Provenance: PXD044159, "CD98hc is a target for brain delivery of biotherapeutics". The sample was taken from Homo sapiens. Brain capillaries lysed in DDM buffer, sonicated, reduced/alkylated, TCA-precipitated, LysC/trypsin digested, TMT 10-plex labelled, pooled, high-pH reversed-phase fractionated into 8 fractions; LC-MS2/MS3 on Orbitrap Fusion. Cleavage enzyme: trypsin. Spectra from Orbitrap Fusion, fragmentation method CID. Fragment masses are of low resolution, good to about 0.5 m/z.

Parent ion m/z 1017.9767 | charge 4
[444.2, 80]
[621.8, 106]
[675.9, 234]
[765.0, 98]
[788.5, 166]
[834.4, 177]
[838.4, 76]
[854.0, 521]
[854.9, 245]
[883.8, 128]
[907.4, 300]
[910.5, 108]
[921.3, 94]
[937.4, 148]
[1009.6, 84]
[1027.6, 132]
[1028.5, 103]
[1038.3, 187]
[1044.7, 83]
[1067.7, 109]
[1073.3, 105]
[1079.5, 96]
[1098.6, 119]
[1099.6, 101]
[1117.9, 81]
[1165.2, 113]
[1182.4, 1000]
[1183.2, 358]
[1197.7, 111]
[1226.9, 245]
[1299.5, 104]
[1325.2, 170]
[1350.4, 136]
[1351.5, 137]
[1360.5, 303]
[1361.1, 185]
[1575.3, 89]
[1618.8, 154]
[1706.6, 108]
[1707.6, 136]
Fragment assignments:
  675.9 y13++
  765.0 b19+++
  834.4 y8
  854.0 y17++
  907.4 b24+++
  921.3 y9
  1038.3 b17++ or y21-H2O++
  1117.9 b18++
  1165.2 b31+++
  1182.4 b20++
  1226.9 b34+++
  1350.4 y13
  1360.5 b24++
  1706.6 y17
Suggested sequence: (tmt)-LSAHTHTLSLTDINELVC(cam)GAP(ox)GDAPC(cam)ATSPC(cam)GGAGC(cam)R
Match probability: 0.35